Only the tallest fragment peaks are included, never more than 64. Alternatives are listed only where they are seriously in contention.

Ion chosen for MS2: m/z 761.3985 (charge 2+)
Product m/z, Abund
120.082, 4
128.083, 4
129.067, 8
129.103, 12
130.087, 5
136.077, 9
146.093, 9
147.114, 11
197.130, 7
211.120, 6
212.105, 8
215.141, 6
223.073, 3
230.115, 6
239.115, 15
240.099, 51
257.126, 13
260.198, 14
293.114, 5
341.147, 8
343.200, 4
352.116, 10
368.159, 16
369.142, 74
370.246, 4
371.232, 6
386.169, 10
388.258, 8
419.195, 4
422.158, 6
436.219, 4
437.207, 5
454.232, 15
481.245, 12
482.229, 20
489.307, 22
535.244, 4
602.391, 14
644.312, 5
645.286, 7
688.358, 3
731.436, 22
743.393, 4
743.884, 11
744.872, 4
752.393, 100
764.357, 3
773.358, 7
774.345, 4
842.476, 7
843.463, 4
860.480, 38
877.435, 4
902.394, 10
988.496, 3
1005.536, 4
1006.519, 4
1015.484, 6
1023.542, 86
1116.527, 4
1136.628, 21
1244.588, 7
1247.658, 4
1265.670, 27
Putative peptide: QQEIYQ[Deamidated]ELTQLK
P(correct): 99%
PTMs: deamidation on Q6
Molecular formula: C67H108N16O24
Monoisotopic mass: 1520.7722 Da
Mass error: +6.7 ppm
Intensity explained: 85%
Source protein: CD209 antigen (CD209, Q9NNX6)
Residues the ladder does not order: none
Fragment assignments:
y1-H2O	129.103
y1-NH3	130.087
imm(Y)	136.077
y1	147.114
internal LT-H2O	197.130
internal TQ-H2O	212.105
internal LT	215.141
internal TQ	230.115
b2-H2O	239.115
b2-NH3	240.099
b2	257.126
y2	260.198
internal YQ[Deamidated]	293.114
internal LTQ	343.200
b3-H2O	368.159
b3-NH3	369.142
y3-H2O	370.246
y3-NH3	371.232
b3	386.169
y3	388.258
internal YQ[Deamidated]E	422.158
b4-H2O	481.245
b4-NH3	482.229
y4	489.307
internal EIYQ[Deamidated]	535.244
y5	602.391
b5-H2O	644.312
b5-NH3	645.286
y11-H2O^2+	688.358
y6	731.436
p-H2O^2+	752.393
b6-H2O	773.358
y7	860.480
b7-H2O	902.394
y8-H2O	1005.536
y8-NH3	1006.519
b8-H2O	1015.484
y8	1023.542
b9-H2O	1116.527
y9	1136.628
b10-H2O	1244.588
y10-H2O	1247.658
y10	1265.670

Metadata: Species of origin: Homo sapiens. Proteolysis was carried out with trypsin. The fragments were produced by HCD.